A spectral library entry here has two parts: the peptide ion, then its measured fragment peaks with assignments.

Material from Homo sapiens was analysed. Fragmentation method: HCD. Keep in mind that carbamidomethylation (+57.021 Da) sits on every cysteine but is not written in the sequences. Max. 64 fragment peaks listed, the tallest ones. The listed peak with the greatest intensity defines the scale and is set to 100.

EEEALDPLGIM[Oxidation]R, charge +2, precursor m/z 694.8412
120.327 1
123.231 1
130.051 1
133.620 1
136.076 8
142.586 1
147.113 3
157.135 1 internal-AL-CO
167.081 2
175.119 9 y1
183.151 2
185.129 3 internal-AL
185.165 18
194.530 1
195.076 3
201.087 16 internal-EA
213.087 11 internal-DP
213.159 4
214.793 2
229.119 3 internal-LD
231.099 15 a2
241.082 33 b2-H2O
241.715 2
259.092 14 b2
268.165 3 internal-PLG
294.953 2
296.160 2
300.157 2 internal-ALD
307.487 2
322.153 4 y2
342.130 2
351.701 11 y6^2+
352.114 3
354.603 2
370.124 34 b3-H2O
375.234 2
388.135 10 b3
395.154 3
423.152 3
428.262 3 y4-CH4SO
429.197 2 internal-EALD
441.161 34 b4-H2O
459.173 4 b4
474.310 6
492.262 14 y4
544.067 2
544.261 4
558.250 2
587.383 3
605.345 5 y5
638.398 63 y6-CH4SO
685.375 4 y6-NH3
702.396 100 y6
753.427 21 y7-CH4SO
817.424 43 y7
866.505 9 y8-CH4SO
930.510 20 y8
937.546 7 y9-CH4SO
1001.549 8 y9
1130.607 4
1158.435 4
1159.441 5
1163.597 3
Reliability: secure

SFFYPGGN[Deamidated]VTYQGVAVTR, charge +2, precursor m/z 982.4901
120.082 25 imm F
127.040 3
129.103 2
136.077 8 imm Y
138.056 2
145.051 4
155.083 2 internal-PG
163.061 5
175.120 3 y1
204.088 3
207.115 17 a2
212.105 2 internal-PGG
213.089 3
233.131 1 internal-YP-CO
235.110 45 b2
261.126 1 internal-YP
276.169 6 y2
283.146 11 internal-FY-CO
311.140 3 internal-FY
327.133 15 internal-PGGN[Deamidated]
337.157 13
353.152 2
364.169 2 b3-H2O
375.237 4 y3
376.152 3
380.199 1
382.179 55 b3
398.208 4
426.202 6 internal-PGGN[Deamidated]V
446.276 11 y4
465.199 2
490.196 2
498.278 2
500.224 2
509.238 2
517.248 4 a4
527.252 3 internal-PGGN[Deamidated]VT
545.245 3 b4
545.344 2 y5
602.368 14 y6
690.314 2
701.367 4 y14-H2O^2+
701.856 3 y14-NH3^2+
710.371 66 y14^2+
730.427 10 y7
791.904 21 y15^2+
818.375 3
830.472 3
851.986 2
893.492 15 y8
974.458 2
994.540 22 y9
1064.536 4
1093.610 14 y10
1166.572 2
1208.635 3 y11
1247.618 2
1265.652 6 y12
1322.683 13 y13
1328.641 2
1401.710 2
1402.734 2
1419.736 100 y14
1582.798 5 y15
Reliability: secure

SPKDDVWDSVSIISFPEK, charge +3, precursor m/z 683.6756
104.053 2
107.049 2
116.070 4
117.091 3
120.080 10 imm F
121.031 6
129.102 10 y1-H2O
130.065 8
130.086 2 y1-NH3
133.085 3
135.080 2
136.075 3
145.067 19
146.066 2
147.046 100
147.112 5 y1
148.046 11
149.043 12
157.096 3 b3^2+
159.091 22 imm W
159.112 4
163.111 8
165.057 4
173.128 8
183.148 2
185.092 2 b2
187.086 3
187.107 2 y3^2+
189.093 9
191.073 27
193.070 3
199.107 6
201.122 6
203.065 2
226.154 4
227.101 9
235.098 6
244.128 5
247.110 2
256.128 2
258.144 3 y2-H2O
263.105 8
276.154 4 y2
285.086 4
302.112 3
354.107 2
355.196 2 y3-H2O
359.027 2
373.206 34 y3
383.227 2
428.212 2 b4
472.210 3 b8^2+
520.274 7 y4
543.237 3 b5
595.232 2
607.306 8 y5
642.307 14 b6
720.389 9 y6
828.389 3 b7
833.472 3 y7
920.505 8 y8
943.411 3 b8
1012.432 3 b9-H2O
1030.445 3 b9
Reliability: secure